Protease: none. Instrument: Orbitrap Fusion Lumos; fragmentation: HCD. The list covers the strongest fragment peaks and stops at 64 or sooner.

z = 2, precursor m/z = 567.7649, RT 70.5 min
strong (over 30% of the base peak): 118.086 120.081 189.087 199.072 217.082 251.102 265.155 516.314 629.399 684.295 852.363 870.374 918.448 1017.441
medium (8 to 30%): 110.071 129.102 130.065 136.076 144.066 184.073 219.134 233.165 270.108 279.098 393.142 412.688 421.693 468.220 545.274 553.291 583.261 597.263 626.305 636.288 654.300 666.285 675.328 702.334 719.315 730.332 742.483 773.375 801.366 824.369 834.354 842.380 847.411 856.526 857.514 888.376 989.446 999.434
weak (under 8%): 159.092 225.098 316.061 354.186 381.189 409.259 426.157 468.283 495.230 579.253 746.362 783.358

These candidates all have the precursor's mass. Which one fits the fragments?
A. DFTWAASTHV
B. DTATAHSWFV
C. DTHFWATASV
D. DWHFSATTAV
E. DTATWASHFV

Choose B, DTATAHSWFV.

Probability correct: 99%
Explained peaks: 120.081 = imm F; 852.363 = b8-H2O; 189.087 = a2; 870.374 = b8; 265.155 = y2; 199.072 = b2-H2O; 684.295 = b7; 118.086 = y1; 217.082 = b2; 1017.441 = b9; 918.448 = y8; 666.285 = b7-H2O; 270.108 = b3-H2O; 597.263 = b6; 847.411 = y7; 842.380 = a8; 999.434 = b9-H2O; 110.071 = imm H; 989.446 = a9; 675.328 = y5; 159.092 = imm W; 381.189 = internal ATAH; 225.098 = internal HS; 746.362 = y6; 579.253 = b6-H2O